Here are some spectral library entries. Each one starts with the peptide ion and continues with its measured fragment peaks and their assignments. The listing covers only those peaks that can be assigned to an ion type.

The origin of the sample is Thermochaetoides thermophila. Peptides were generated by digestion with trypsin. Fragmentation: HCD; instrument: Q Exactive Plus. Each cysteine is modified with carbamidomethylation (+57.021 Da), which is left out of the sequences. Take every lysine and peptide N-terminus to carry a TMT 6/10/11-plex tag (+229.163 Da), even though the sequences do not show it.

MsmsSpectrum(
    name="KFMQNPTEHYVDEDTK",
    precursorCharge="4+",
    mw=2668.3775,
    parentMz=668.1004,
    msms={110.071: (41, "immonium H"), 136.075: (18, "immonium Y"), 230.169: (14, "whole tag"), 376.275: (11, "y1"), 477.322: (30, "y2"), 497.301: (10, "b4^2+"), 524.617: (42, "b9^3+"), 554.321: (31, "b5^2+"), 578.971: (20, "b10^3+"), 592.349: (15, "y3"), 611.992: (5, "b11^3+"), 612.326: (6, "b11^3+ 13C"), 618.307: (4, "y8^2+"), 644.368: (7, "b7-H2O^2+"), 650.336: (14, "b12^3+"), 653.372: (20, "b7^2+"), 703.384: (6, "y4-H2O"), 708.889: (12, "b8-H2O^2+"), 709.387: (12, "b8-H2O^2+ 13C"), 717.893: (100, "b8^2+"), 721.386: (18, "y4"), 731.691: (8, "b14^3+"), 786.421: (24, "b9^2+"), 818.407: (4, "y5-H2O"), 836.418: (63, "y5"), 935.486: (44, "y6"), 1098.550: (12, "y7"), 1434.779: (5, "b8")}
)
Est. probability: 0.99

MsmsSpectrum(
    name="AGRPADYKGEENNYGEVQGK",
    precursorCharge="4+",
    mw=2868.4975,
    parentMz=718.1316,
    msms={136.075: (6, "immonium Y"), 230.170: (13, "whole tag"), 272.667: (6, "y3-NH3^2+"), 376.275: (11, "y1"), 399.226: (26, "b6^2+"), 433.296: (68, "y2"), 544.327: (16, "y3-NH3"), 544.962: (8, "b11^3+"), 561.355: (74, "y3"), 582.976: (8, "b12^3+"), 620.990: (31, "b13^3+"), 660.423: (35, "y4"), 675.345: (31, "b14^3+"), 694.353: (25, "b15^3+"), 713.627: (9, "precursor-H2O^4+"), 713.875: (31, "precursor-NH3^4+"), 714.125: (39, "precursor-NH3^4+ 13C"), 737.366: (100, "b16^3+"), 752.416: (5, "b10^2+"), 770.389: (35, "b17^3+"), 789.466: (8, "y5"), 797.443: (8, "b6"), 813.077: (16, "b18^3+"), 846.487: (35, "y6"), 873.961: (6, "b12^2+"), 922.466: (10, "b13-NH3^2+"), 930.981: (24, "b13^2+"), 1012.513: (6, "b14^2+"), 1013.012: (9, "b14^2+ 13C"), 1037.033: (6, "y14^2+"), 1041.024: (12, "b15^2+"), 1097.035: (5, "b16-NH3^2+"), 1105.545: (35, "b16^2+"), 1155.082: (5, "b17^2+")}
)
Est. probability: 0.99

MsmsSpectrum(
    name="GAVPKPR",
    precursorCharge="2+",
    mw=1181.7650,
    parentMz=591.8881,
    msms={175.118: (11, "y1"), 230.170: (35, "whole tag"), 272.171: (5, "y2"), 358.227: (16, "b2"), 429.300: (6, "a3"), 456.306: (10, "b5^2+"), 457.296: (24, "b3"), 582.876: (11, "precursor-H2O^2+"), 583.375: (100, "precursor-NH3^2+"), 709.453: (11, "y4-NH3"), 726.481: (24, "y4"), 825.544: (9, "y5")}
)
Est. probability: 0.95

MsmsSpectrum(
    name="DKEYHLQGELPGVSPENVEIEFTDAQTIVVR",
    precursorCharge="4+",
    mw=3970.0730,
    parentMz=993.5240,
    msms={120.080: (5, "immonium F"), 175.118: (12, "y1"), 227.102: (6, "internal-PE"), 230.169: (6, "whole tag"), 274.186: (7, "y2"), 341.144: (21, "internal-PEN"), 341.181: (6, "internal-PGVS"), 373.254: (16, "y3"), 428.176: (8, "internal-SPEN"), 440.213: (11, "internal-PENV"), 557.973: (4, "b10^3+"), 566.313: (9, "b5^2+"), 569.253: (8, "internal-PENVE"), 587.387: (9, "y5"), 622.858: (8, "b6^2+"), 671.365: (5, "b14^3+"), 686.884: (16, "b7^2+"), 715.451: (10, "y6"), 746.731: (4, "b16^3+"), 779.915: (57, "b9^2+"), 784.743: (6, "b17^3+"), 786.481: (24, "y7"), 817.767: (20, "b18^3+"), 836.456: (100, "b10^2+"), 901.508: (24, "y8"), 913.493: (20, "b12^2+"), 963.028: (47, "b13^2+"), 997.538: (33, "b14-H2O^2+"), 1002.557: (38, "y9"), 1006.543: (40, "b14^2+"), 1119.588: (12, "b16^2+"), 1131.615: (9, "b5"), 1149.622: (36, "y10"), 1176.610: (13, "b17^2+"), 1226.151: (6, "b18^2+"), 1226.653: (11, "b18^2+ 13C"), 1260.649: (6, "y11-H2O"), 1278.665: (37, "y11"), 1290.667: (9, "b19^2+"), 1391.750: (15, "y12"), 1520.789: (12, "y13"), 1558.813: (4, "b9"), 1671.907: (5, "b10")}
)
Est. probability: 0.99

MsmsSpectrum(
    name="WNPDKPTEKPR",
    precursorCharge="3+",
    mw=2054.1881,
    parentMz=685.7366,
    msms={175.118: (5, "y1"), 230.170: (38, "whole tag"), 272.171: (7, "y2"), 315.218: (5, "y3^2+"), 416.249: (14, "b1"), 530.290: (21, "b2"), 550.318: (9, "b5^2+"), 627.350: (8, "b3"), 629.428: (8, "y3"), 648.905: (5, "y7-NH3^2+"), 657.418: (100, "y7^2+"), 671.392: (9, "internal-DKPT"), 679.730: (16, "precursor-H2O^3+"), 680.061: (65, "precursor-NH3^3+"), 713.889: (5, "b8^2+"), 742.372: (69, "b4"), 763.458: (26, "y9^2+"), 811.964: (6, "y10-NH3^2+"), 820.481: (26, "y10^2+"), 956.570: (16, "y6"), 1099.620: (4, "b5")}
)
Est. probability: 0.99

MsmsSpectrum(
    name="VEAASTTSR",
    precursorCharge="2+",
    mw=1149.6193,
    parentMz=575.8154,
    msms={158.092: (15, "y1-NH3"), 175.119: (52, "y1"), 230.170: (100, "whole tag"), 245.124: (23, "y2-NH3"), 301.243: (28, "a1"), 329.237: (42, "b1"), 346.170: (15, "y3-NH3"), 458.280: (30, "b2"), 529.317: (23, "b3"), 566.811: (79, "precursor-H2O^2+"), 600.354: (29, "b4"), 622.313: (13, "y6"), 687.386: (32, "b5"), 693.347: (35, "y7"), 770.424: (19, "b6-H2O"), 788.435: (29, "b6"), 822.395: (89, "y8"), 871.471: (13, "b7-H2O"), 889.481: (22, "b7")}
)
Est. probability: 0.99